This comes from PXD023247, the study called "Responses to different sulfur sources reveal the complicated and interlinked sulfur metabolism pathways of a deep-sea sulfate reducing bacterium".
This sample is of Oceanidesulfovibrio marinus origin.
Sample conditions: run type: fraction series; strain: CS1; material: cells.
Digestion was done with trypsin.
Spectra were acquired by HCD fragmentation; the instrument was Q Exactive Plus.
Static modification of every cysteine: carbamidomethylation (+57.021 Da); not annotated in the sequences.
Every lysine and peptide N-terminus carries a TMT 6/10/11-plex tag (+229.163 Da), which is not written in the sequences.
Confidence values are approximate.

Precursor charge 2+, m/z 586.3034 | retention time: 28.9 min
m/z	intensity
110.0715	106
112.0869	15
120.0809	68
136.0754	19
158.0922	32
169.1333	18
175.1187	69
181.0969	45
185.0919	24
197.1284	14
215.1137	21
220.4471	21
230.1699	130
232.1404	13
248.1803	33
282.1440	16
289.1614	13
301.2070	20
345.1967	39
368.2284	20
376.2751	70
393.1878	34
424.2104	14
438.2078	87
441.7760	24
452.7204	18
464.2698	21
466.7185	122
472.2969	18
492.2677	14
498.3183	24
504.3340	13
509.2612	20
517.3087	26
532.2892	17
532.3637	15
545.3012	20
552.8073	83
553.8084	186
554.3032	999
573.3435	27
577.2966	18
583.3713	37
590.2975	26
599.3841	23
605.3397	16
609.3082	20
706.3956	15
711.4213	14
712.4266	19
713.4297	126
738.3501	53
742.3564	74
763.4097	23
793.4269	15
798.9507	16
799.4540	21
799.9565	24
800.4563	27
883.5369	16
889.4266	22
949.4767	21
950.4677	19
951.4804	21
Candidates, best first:
  DFLTSM(ox)GR (90%)
PTMs: oxidation on M6; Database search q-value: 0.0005; Measured neutral mass: 1170.592 Da
Ion assignments:
110.0715	106	?
112.0869	15	imm(R-NH3)
120.0809	68	imm(F)
136.0754	19	?
158.0922	32	y1-NH3
169.1333	18	?
175.1187	69	y1
181.0969	45	?
185.0919	24	?
197.1284	14	?
215.1137	21	y2-NH3
220.4471	21	?
230.1699	130	tag ion
232.1404	13	y2
248.1803	33	?
282.1440	16	?
289.1614	13	?
301.2070	20	?
345.1967	39	b1
368.2284	20	?
376.2751	70	?
393.1878	34	?
424.2104	14	?
438.2078	87	?
441.7760	24	?
452.7204	18	?
464.2698	21	a2
466.7185	122	?
472.2969	18	?
492.2677	14	b2
498.3183	24	?
504.3340	13	?
509.2612	20	?
517.3087	26	?
532.2892	17	?
532.3637	15	?
545.3012	20	?
552.8073	83	?
553.8084	186	?
554.3032	999	p-CH4SO^2
573.3435	27	?
577.2966	18	p-H2O^2
583.3713	37	?
590.2975	26	?
599.3841	23	?
605.3397	16	?
609.3082	20	?
706.3956	15	b4
711.4213	14	?
712.4266	19	?
713.4297	126	?
738.3501	53	?
742.3564	74	?
763.4097	23	y7-CH4SO
793.4269	15	b5
798.9507	16	?
799.4540	21	?
799.9565	24	?
800.4563	27	?
883.5369	16	?
889.4266	22	?
949.4767	21	?
950.4677	19	?
951.4804	21	?
Likely also present: YSEEHGLPVTIAGR (3+), giving 517.3087 y5, 609.3082 b3, 713.4297 y7, 738.3501 b4, 883.5369 y9